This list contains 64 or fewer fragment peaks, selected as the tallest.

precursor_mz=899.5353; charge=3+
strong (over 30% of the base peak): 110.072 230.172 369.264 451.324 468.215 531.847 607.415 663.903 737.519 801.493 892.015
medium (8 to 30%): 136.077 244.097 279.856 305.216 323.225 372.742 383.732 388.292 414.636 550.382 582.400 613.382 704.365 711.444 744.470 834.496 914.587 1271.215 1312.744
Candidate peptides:
  [+304.2071]-K[+304.2071]PIDYTILDDIGHGVK[+304.2071] | high, 99%
PTMs: a TMTpro tag on the N-terminus, a TMTpro tag on K1 and a TMTpro tag on K16; Molecular formula: C105[13C]21H205N23[15N]6O34; Theoretical neutral mass: 2695.5730 Da; From protein: Abl interactor 2 (Abi2, P62484); Organism: Mus musculus; Precursor neutral mass: 2695.584 Da; Order not shown by the fragments: P2-D4, I7-D9
Fragment matches: y1 (451.324) | y2 (550.382) | y3 (607.415) | y4 (744.470) | y4++ (372.742) | y5 (801.493) | y6 (914.587) | b1 (737.519) | b1++ (369.264) | b4++ (531.847) | b5++ (613.382) | b6++ (663.903) | b9++ (834.496) | b10++ (892.015) | b7-H2O++ (711.444) | imm(H) (110.072) | imm(Y) (136.077) | cleaved tag (305.216)

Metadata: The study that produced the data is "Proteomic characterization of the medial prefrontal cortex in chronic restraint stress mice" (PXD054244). Sample origin: Mus musculus. Sample details: material: medial prefrontal cortex. The protease here was trypsin. Tandem mass spectra were obtained on Orbitrap Fusion Lumos.